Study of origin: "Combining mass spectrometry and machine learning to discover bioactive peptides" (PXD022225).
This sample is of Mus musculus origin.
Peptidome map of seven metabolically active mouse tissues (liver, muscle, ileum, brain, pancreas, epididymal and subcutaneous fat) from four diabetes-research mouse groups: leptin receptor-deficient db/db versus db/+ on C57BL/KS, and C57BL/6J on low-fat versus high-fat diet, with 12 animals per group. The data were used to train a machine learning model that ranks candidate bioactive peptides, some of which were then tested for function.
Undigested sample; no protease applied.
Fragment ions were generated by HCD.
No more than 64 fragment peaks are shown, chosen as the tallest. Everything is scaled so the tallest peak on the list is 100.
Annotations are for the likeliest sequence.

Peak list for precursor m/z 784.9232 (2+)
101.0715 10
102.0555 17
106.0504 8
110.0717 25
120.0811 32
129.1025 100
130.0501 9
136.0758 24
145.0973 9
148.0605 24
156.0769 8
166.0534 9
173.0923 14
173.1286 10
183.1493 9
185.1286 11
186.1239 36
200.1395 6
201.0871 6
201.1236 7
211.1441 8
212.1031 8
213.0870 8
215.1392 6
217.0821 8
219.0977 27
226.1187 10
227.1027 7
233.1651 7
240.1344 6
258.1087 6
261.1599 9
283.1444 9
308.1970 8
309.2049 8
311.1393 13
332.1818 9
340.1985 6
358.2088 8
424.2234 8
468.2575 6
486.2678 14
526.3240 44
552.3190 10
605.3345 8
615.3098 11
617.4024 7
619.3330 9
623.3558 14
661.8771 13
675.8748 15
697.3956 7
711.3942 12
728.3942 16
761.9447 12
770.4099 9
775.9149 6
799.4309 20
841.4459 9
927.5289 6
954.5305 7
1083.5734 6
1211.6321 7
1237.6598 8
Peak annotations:
ion	m/z
immonium Q	101.0715
immonium E	102.0555
immonium F	120.0811
y1-18	130.0501
immonium Y	136.0758
a2	145.0973
y1	148.0605
b2	173.0923
internal LA	185.1286
internal GK	186.1239
internal AK	200.1395
y2-18	201.0871
b3-18	212.1031
y2	219.0977
internal FL-28	233.1651
internal QE	258.1087
internal FL	261.1599
internal YF-28	283.1444
internal YF	311.1393
y3	332.1818
b4-18	340.1985
b4	358.2088
internal YFL	424.2234
b5-18	468.2575
b5	486.2678
internal KYFL	552.3190
b6	615.3098
b11^2+	619.3330
b12^2+	675.8748
b13^2+	711.3942
b7	728.3942
y6	770.4099
precursor-18^2+	775.9149
b8	799.4309
y7	841.4459
b9	927.5289
y8	954.5305
y9	1083.5734
y10	1211.6321
b11	1237.6598
Candidates:
  ATGKQELAKYFLAE - 99%
Molecular formula: C72H113N17O22
Monoisotopic mass: 1567.8246 Da
Error: +4.6 ppm
Share of listed intensity explained: 58%
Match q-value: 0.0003
Source protein: Somatostatin (Sst, P60041)
Location: 42-55
Precursor neutral mass: 1567.832 Da